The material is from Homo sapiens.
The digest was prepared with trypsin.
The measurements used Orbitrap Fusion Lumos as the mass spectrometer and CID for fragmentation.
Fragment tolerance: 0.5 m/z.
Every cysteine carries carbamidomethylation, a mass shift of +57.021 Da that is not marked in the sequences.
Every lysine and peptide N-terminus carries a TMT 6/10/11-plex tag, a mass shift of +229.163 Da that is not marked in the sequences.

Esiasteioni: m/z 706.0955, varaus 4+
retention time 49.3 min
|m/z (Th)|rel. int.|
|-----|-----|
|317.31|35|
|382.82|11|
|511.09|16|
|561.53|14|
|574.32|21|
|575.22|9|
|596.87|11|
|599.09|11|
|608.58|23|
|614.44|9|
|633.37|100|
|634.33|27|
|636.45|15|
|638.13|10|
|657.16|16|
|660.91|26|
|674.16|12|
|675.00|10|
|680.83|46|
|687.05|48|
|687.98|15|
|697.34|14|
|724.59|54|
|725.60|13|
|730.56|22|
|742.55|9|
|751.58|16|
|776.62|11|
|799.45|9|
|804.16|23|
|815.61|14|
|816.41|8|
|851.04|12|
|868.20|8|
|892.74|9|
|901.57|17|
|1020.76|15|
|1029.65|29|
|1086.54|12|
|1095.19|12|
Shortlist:
1. AGSEPGAGSGSGAGTGAGAATGAGAMPCK, very likely
Formula: C108[13C]8H191N33[15N]2O42S2 | Mass error: -0.3 ppm | Explained intensity: 66% | Source protein: Dual specificity protein phosphatase 7 (DUSP7, Q16829) | Protein positions: 27-55 | Order not shown by the fragments: A1-E4, P5-A7, G8-S11, G12-A13, G14-T15, G16-A17, G18-A19, G22-A25, P27-K29
Identified fragments: 633.37 [y3 +PCK], 317.31 [y3++], 382.82 [y4++ +M], 561.53 [y9++], 596.87 [y10++ +A], 660.91 [y12++ +GA], 724.59 [y14++ +GA], 804.16 [y16++ +GT], 868.20 [y18++ +GA], 574.32 [b4], 799.45 [b7 +PGA], 687.05 [b15++], 751.58 [b17++ +GA], 815.61 [b19++ +GA], 851.04 [b20++ +A], 901.57 [b21++ +T], 1029.65 [b25++], 1095.19 [b26++ +M], 742.55 [b17-H2O++], 1020.76 [b25-H2O++ or y8], 575.22 [b4 13C], 634.33 [y3 13C]